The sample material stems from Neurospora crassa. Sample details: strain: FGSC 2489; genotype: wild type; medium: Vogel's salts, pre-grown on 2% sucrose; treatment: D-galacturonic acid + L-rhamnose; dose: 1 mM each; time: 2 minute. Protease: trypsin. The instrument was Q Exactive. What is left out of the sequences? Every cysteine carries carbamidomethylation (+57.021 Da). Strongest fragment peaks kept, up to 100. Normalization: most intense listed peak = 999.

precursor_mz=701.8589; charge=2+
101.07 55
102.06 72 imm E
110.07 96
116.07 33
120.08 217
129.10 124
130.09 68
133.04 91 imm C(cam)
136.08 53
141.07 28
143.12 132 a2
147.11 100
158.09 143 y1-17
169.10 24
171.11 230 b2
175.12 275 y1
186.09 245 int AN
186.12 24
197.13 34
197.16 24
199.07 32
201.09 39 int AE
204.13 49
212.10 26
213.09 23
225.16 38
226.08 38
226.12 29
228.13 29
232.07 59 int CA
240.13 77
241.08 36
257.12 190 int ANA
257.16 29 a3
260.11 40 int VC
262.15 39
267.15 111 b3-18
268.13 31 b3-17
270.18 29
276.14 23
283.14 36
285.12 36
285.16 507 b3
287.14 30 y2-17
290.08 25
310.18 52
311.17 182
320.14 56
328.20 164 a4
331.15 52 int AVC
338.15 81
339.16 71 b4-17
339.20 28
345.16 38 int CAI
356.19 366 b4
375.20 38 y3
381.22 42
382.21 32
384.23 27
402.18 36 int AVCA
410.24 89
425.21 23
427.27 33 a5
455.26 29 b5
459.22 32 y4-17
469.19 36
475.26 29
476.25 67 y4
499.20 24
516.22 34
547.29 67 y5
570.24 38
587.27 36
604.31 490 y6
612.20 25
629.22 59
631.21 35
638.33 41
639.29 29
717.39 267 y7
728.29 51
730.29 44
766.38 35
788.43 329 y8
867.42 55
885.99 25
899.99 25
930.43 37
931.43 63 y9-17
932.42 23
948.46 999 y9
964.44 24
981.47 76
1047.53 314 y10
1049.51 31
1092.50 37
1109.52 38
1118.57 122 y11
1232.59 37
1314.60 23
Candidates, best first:
1) VANAVCAIGATAER 0.99
Formula: C57H99N19O20S
Monoisotopic mass: 1401.7034 Da
Error: -0.1 ppm
Intensity explained: 66%
Bonds covered: 11 of 13
Protein: Adenylosuccinate lyase (ad-4, Q7SBI4)
Position in protein: 247-260
Species: Neurospora crassa
Observed mass: 1401.703 Da
Order taken from the database: V1-A2, A12-E13